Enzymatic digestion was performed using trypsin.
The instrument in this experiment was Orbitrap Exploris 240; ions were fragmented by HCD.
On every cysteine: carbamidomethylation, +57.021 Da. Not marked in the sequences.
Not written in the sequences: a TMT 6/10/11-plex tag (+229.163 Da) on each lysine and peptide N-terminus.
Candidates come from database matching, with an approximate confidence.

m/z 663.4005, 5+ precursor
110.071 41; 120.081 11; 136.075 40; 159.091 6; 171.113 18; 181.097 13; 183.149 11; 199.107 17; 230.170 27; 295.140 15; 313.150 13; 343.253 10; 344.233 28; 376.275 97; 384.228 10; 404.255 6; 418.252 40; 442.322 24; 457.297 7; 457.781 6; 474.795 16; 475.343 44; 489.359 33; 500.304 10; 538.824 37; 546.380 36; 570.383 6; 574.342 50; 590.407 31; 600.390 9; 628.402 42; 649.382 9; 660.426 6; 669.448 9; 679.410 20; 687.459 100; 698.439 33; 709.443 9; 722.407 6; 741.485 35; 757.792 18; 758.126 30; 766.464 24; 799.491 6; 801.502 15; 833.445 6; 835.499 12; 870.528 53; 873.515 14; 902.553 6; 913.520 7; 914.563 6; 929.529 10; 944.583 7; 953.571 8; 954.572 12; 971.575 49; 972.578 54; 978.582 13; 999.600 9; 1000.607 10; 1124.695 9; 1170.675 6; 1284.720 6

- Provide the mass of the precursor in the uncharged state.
  Taking the proton mass 1.00728 off the m/z and then multiplying by 5 gives 3311.966 Da.

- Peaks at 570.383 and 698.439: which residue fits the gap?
  Taking the difference yields 128.056, in agreement with glutamine (Q), residue mass 128.059.

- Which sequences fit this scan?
  LNLQHIQAPLPLTLVRPHIYGYAVK
Match probability: 99%
Other contenders: none close

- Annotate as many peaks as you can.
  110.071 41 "H immonium"; 120.081 11 "unknown"; 136.075 40 "Y immonium"; 159.091 6 "unknown"; 171.113 18 "int AV"; 181.097 13 "unknown"; 183.149 11 "unknown"; 199.107 17 "unknown"; 230.170 27 "tag ion"; 295.140 15 "unknown"; 313.150 13 "unknown"; 343.253 10 "b1"; 344.233 28 "unknown"; 376.275 97 "y1"; 384.228 10 "unknown"; 404.255 6 "unknown"; 418.252 40 "b5^2+"; 442.322 24 "unknown"; 457.297 7 "b2"; 457.781 6 "unknown"; 474.795 16 "b6^2+"; 475.343 44 "y2"; 489.359 33 "unknown"; 500.304 10 "unknown"; 538.824 37 "b7^2+"; 546.380 36 "y3"; 570.383 6 "b3"; 574.342 50 "b8^2+"; 590.407 31 "unknown"; 600.390 9 "unknown"; 628.402 42 "unknown"; 649.382 9 "unknown"; 660.426 6 "unknown"; 669.448 9 "unknown"; 679.410 20 "b10^2+"; 687.459 100 "unknown"; 698.439 33 "b4"; 709.443 9 "y4"; 722.407 6 "unknown"; 741.485 35 "unknown"; 757.792 18 "b18^3+"; 758.126 30 "b18^3+ isotope"; 766.464 24 "y5"; 799.491 6 "unknown"; 801.502 15 "unknown"; 833.445 6 "unknown"; 835.499 12 "b5"; 870.528 53 "unknown"; 873.515 14 "y13^2+"; 902.553 6 "unknown"; 913.520 7 "unknown"; 914.563 6 "unknown"; 929.529 10 "y6"; 944.583 7 "unknown"; 953.571 8 "unknown"; 954.572 12 "unknown"; 971.575 49 "unknown"; 972.578 54 "unknown"; 978.582 13 "y15^2+"; 999.600 9 "unknown"; 1000.607 10 "unknown"; 1124.695 9 "unknown"; 1170.675 6 "unknown"; 1284.720 6 "unknown"

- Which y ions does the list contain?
  y1, y2, y3, y4, y5, y6, y13 and y15.

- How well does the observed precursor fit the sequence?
  The calculated m/z comes out at 663.4001, for an error of +0.6 ppm.

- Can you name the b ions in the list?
  b1, b2, b3, b4, b5, b6, b7, b8, b10 and b18.